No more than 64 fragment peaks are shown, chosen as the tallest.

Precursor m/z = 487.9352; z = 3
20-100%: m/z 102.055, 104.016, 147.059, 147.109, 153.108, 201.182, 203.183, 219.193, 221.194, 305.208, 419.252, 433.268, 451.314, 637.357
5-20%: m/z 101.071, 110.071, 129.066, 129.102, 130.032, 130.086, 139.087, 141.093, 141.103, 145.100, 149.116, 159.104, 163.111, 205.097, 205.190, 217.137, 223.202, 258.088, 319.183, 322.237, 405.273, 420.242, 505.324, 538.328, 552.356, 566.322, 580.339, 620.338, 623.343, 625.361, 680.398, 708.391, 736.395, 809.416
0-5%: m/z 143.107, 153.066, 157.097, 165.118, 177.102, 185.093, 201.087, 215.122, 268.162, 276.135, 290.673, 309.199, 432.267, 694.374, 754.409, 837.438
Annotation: 101.071: Q immonium | 102.055: E immonium | 305.208: cleaved tag | 405.273: a1 | 433.268: b1 | 451.314: y1 | 580.339: b2 | 620.338: b3-17 | 625.361: y2 | 637.357: b3 | 680.398: a4 | 708.391: b4 | 736.395: y3-18 | 754.409: y3 | 837.438: b5
Interpretation: (+304.21)-QFGAEC(+71.04)K(+304.21)
Certainty: good
Alternative assignments: none close
Modified residues: an iTRAQ 8-plex tag on the N-terminus, propionamide on C6 and an iTRAQ 8-plex tag on K7
Formula: C50[13C]14H104N16[15N]2O18S
Monoisotopic mass: 1460.7907 Da
Share of listed intensity explained: 37%
Measured neutral mass: 1460.784 Da

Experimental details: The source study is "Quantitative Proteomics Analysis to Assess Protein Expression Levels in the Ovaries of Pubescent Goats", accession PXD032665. The origin of the sample is Capra hircus. Sample details: strain: Anhui white goat; material: ovary; itraq mix: prepubertal and pubertal ovaries. Protein digestion was performed with trypsin. The mass spectrometer used for acquisition was Q Exactive HF.